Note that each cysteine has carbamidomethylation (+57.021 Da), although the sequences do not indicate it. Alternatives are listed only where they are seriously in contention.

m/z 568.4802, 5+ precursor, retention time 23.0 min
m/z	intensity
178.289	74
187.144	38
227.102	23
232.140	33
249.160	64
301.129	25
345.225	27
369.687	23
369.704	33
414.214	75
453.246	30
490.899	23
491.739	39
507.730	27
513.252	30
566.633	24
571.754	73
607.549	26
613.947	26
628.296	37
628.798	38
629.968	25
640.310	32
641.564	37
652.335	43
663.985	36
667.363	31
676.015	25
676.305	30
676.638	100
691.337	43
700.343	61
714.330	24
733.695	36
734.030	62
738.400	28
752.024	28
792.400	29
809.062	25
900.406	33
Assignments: 232.140 [y2]; 345.225 [y3]; 667.363 [y6]; 738.400 [y7]; 369.704 [y7++]; 491.739 [y9++]; 571.754 [y10++]; 628.296 [y11++]; 629.968 [y17+++]; 733.695 [y20+++]; 809.062 [y22+++]; 513.252 [y23^5]; 414.214 [b3]; 640.310 [b5]; 700.343 [b12++]; 792.400 [b14++]; 691.337 [b12-H2O++]; 249.160 [a2]; 227.102 [int. PE]; 301.129 [int. YH]; 628.798 [y11++ 13C]; 734.030 [y20+++ 13C]
Best hit: IYHPEPLTSHSHIALCEDAANHIGR
Reliability: highly likely, 90%
Next best: none
Formula: C123H188N38O38S; Intensity explained: 57%; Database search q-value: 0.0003; Protein: Ribosomal RNA small subunit methyltransferase E (rsmE, P0AGL7); Position in protein: 6-30; Measured neutral mass: 2837.365 Da

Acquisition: Origin (species): Escherichia coli. Recorded for this sample: run type: fraction series; strain: K12; material: affinity pull-down eluate from cell lysate; genotype: SPA-tagged yacL; treatment: anti-FLAG pull-down, bait YacL; extract: sulfo-SDA crosslinked tryptic peptides, peptide size exclusion fraction; fraction: SEC fraction 08. Peptides were generated by digestion with trypsin. Data acquired on Orbitrap Fusion Lumos.